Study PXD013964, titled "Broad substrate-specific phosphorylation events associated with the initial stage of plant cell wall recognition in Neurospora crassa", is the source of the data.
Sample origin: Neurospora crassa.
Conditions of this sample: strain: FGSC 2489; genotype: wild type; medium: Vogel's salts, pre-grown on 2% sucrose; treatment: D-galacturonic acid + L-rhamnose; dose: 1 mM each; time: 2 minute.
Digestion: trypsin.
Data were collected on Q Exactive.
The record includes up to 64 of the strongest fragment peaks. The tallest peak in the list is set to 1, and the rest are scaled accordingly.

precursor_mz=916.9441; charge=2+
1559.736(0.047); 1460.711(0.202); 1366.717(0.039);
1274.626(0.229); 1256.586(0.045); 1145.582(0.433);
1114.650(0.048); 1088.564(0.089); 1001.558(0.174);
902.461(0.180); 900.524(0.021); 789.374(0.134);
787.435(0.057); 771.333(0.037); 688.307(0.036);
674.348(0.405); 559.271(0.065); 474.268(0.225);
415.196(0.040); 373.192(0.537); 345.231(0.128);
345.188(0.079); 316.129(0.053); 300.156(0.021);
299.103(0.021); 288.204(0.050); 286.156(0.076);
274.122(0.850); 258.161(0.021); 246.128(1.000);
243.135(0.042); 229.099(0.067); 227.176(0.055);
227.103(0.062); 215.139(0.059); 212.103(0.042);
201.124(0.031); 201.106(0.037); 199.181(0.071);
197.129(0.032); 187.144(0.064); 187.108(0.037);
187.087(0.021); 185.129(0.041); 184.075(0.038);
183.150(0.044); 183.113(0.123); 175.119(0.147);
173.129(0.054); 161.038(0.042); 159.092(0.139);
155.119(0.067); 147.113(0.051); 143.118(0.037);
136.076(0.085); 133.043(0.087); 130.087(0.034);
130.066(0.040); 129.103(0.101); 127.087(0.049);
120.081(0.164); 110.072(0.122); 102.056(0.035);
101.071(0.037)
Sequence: C[Carbamidomethyl]LVWEGSVLDAEEGIR
Confidence: very high
Modified residues: carbamidomethylation on C1; Formula: C79H125N21O27S; Theoretical neutral mass: 1831.8774 Da; Error: -2.1 ppm; Explained intensity: 68%; Backbone bonds with an ion: 11 of 15; Protein match: Citrate synthase, mitochondrial (cit-1, P34085); Organism: Neurospora crassa; Neutral mass: 1831.874 Da; Order not shown by the fragments: C1-L2, S7-V8, A11-E12, E13-G14
Peaks accounted for: Imm-E (102.056), a1 (133.043), Imm-W (159.092), y1 (175.119), internal-SV (187.108), a2 (246.128), internal-VW-CO (258.161), b2 (274.122), internal-VW (286.156), y2 (288.204), internal-LDA (300.156), internal-WE (316.129), b3 (373.192), internal-VWE (415.196), y4 (474.268), b4 (559.271), y6 (674.348), b5 (688.307), y7 (789.374), y8 (902.461), y10 (1088.564), y11 (1145.582), y12 (1274.626), y13 (1460.711)